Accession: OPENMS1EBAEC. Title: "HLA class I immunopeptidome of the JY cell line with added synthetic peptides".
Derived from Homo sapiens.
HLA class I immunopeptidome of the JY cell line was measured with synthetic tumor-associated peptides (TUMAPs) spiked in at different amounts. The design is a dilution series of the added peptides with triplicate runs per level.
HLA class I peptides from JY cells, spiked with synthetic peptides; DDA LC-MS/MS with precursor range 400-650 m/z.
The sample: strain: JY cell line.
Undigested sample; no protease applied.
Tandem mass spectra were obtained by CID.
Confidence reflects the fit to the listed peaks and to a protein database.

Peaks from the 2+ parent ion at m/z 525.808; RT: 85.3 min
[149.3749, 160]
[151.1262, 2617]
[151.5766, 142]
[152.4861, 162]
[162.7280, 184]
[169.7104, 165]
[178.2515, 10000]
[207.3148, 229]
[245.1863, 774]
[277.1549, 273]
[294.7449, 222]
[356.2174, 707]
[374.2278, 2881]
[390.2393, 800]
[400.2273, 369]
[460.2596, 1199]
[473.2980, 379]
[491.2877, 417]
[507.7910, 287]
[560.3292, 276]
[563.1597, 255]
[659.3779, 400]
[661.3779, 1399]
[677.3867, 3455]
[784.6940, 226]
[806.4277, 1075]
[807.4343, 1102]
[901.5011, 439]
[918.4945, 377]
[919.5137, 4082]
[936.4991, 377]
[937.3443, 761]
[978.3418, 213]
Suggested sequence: YLITSVELL (prob. 0.99)
Modifications: none; Formula: C50H83N9O15; Calculated mass: 1049.6009 Da; Matched intensity: 51%; Cleavages seen: 7 of 8; Measured neutral mass: 1049.601 Da; Residues the ladder does not order: Y1-L2
Peak identities: y(2) (245.1863) | y(3) (374.2278) | y(4) (473.2980) | y(5) (560.3292) | y(6) (661.3779) | b(2) (277.1549) | b(3) (390.2393) | b(4) (491.2877) | b(6) (677.3867) | b(7) (806.4277) | b(8) (919.5137) | y(3)-H2O (356.2174) | b(6)-H2O (659.3779) | b(8)-H2O (901.5011) | b(7) 13C (807.4343)